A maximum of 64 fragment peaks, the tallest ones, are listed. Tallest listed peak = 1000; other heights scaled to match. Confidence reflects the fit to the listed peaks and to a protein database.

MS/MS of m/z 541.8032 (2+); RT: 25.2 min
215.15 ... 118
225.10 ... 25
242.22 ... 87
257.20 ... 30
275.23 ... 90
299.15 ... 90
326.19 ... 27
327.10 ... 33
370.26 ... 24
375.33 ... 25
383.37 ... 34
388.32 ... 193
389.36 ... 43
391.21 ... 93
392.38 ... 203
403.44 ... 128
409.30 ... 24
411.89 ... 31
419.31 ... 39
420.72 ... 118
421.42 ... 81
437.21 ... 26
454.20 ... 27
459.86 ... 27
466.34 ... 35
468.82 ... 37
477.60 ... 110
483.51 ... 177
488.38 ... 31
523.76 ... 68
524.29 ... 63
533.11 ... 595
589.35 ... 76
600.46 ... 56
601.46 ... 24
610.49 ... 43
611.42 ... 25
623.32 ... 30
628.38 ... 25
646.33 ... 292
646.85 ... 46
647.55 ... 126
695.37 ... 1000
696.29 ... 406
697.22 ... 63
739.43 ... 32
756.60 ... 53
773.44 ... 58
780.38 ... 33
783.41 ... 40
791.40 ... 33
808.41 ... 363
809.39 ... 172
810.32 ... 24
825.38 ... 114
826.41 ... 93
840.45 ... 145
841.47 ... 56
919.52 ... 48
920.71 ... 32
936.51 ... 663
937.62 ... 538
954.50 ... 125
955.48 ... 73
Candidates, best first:
* YYRPDLKK - 99%
Calculated mass: 1081.5920 Da
Bonds covered: 5 of 7
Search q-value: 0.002
Precursor neutral mass: 1081.592 Da
Peptide ends: one end was not made by the enzyme
Order taken from the database: P4-D5
Fragment assignments:
257.20,y2-H2O
275.23,y2
299.15,a2
327.10,b2
388.32,y3
389.36,y3 isotope
466.34,b3-NH3
533.11,precursor-H2O(2+)
600.46,y5
601.46,y5 isotope
695.37,b5
696.29,b5 isotope
739.43,y6-NH3
756.60,y6
780.38,a6
791.40,b6-NH3
808.41,b6
809.39,b6 isotope
936.51,b7

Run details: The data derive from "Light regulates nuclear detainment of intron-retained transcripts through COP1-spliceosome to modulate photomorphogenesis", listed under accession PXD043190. Organism(s): Arabidopsis thaliana. The proteins underwent trypsin digestion. Spectra were recorded on Orbitrap Fusion using HCD fragmentation. MS2 resolution: low (0.5 m/z tolerance).